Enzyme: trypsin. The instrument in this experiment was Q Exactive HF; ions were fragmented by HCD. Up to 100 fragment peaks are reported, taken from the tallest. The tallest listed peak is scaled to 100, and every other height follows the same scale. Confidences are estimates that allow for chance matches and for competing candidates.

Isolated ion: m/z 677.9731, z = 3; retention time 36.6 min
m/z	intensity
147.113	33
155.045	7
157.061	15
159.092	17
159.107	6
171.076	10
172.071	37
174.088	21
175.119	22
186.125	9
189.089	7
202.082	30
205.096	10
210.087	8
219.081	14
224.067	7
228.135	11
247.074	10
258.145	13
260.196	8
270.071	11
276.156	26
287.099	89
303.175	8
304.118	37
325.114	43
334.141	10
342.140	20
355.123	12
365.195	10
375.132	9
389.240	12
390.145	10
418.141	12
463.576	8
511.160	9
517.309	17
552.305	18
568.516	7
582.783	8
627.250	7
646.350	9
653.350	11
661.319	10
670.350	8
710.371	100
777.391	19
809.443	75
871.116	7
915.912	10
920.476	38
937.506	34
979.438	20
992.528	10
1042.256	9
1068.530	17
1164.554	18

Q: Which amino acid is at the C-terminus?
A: That is arginine (R).

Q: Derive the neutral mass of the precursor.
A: Subtract 1.00728 from the m/z and multiply the result by 3: 2030.897 Da.

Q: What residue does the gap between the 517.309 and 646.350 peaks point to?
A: The peaks are 129.041 apart, matching glutamate (E) with residue mass 129.043.

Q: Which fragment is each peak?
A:
175.12 y1 +R
303.18 y2 +Q
517.31 y4 +TL
646.35 y5 +E
777.39 y6 +M
979.44 y8 +SD
1164.55 y10 +GK
582.78 y10(2+)
915.91 y15(2+)
202.08 b2 +NS
174.09 a2
159.09 W immonium

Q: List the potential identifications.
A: NSSTYWEGKSDMETLQR (prob. 99%)
Looks chimeric with: GNDMQVGTYIEK, 2+, precursor 677.82. Ions: y1 147.11, b2 172.07, y2 276.16, b3 287.10, y3 389.24, y5 653.35, y6 710.37, y9 1068.53